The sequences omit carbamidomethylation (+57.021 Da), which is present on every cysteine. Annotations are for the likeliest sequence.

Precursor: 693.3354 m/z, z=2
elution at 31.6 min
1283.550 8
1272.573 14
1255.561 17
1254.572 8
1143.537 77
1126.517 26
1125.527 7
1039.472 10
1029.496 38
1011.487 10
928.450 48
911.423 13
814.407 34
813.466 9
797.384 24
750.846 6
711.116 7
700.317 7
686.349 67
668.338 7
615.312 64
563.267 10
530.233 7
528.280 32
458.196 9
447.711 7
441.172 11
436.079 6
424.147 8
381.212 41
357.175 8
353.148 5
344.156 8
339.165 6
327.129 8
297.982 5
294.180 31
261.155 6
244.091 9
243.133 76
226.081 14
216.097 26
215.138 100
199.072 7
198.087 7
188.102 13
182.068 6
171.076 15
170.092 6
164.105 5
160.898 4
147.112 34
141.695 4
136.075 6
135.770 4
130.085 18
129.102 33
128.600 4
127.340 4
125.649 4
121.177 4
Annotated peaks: 147.112: y1, 294.180: y2, 381.212: y3, 528.280: y4, 615.312: y5, 686.349: y6, 814.407: y7, 928.450: y8, 1029.496: y9, 1143.537: y10, 1272.573: y11, 243.133: b2, 357.175: b3, 700.317: b6, 129.102: y1-H2O, 130.085: y1-NH3, 668.338: y6-H2O, 797.384: y7-NH3, 911.423: y8-NH3, 1011.487: y9-H2O, 1125.527: y10-H2O, 1126.517: y10-NH3, 563.267: y10-H2O(2+), 1254.572: y11-H2O, 1255.561: y11-NH3, 339.165: b3-H2O, 215.138: a2, 188.102: NT-CO internal, 198.087: NT-H2O internal, 216.097: NT internal, 226.081: EN-H2O internal, 244.091: EN internal, 344.156: TNQ internal, 458.196: NTNQ internal
Candidates:
1) IENTNQASFSFK - very high, 99%
Modifications: none
Bond coverage: 11 of 11
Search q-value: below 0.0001
Species: Flavobacterium johnsoniae
Precursor neutral mass: 1384.656 Da
Order taken from the database: none

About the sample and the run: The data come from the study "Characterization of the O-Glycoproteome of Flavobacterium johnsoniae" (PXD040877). The sample comes from Flavobacterium johnsoniae UW101. Experimental condition: strain: UW101; extract: SDS-PAGE gel bands, trypsin digest. Proteolytic enzyme: trypsin. Acquisition was done on Orbitrap Fusion Lumos.